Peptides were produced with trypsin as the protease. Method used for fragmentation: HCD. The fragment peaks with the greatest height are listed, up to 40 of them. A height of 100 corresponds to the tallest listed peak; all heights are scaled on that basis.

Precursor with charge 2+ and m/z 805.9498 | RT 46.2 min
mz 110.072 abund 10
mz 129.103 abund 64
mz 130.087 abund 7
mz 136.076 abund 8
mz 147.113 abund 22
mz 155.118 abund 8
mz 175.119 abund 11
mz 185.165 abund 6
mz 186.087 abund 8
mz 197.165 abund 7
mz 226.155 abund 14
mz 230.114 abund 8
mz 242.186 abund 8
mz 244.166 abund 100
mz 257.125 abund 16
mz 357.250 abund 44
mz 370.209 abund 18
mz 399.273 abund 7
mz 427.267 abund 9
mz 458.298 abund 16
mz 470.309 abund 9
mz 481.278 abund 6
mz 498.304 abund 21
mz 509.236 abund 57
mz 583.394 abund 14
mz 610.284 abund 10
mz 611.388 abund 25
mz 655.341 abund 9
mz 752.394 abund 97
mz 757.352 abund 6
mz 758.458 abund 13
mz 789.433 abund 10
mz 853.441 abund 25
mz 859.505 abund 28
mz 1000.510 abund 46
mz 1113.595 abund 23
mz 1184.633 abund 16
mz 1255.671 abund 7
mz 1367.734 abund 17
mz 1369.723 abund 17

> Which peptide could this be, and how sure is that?
1. KINAAIFTPPAQDPK 99%

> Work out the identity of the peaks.
- y1-H2O, 129.103
- y1-NH3, 130.087
- y1, 147.113
- int NA, 186.087
- y2-H2O, 226.155
- b2, 242.186
- y2, 244.166
- int NAA, 257.125
- int INAA, 370.209
- a4, 399.273
- b4, 427.267
- a5, 470.309
- b5-NH3, 481.278
- b5, 498.304
- int PPAQD, 509.236
- a6, 583.394
- b6, 611.388
- y6, 655.341
- y7, 752.394
- b7, 758.458
- y8, 853.441
- b8, 859.505
- y9, 1000.510
- y10, 1113.595
- y11, 1184.633
- y12, 1255.671
- b13, 1367.734
- y13, 1369.723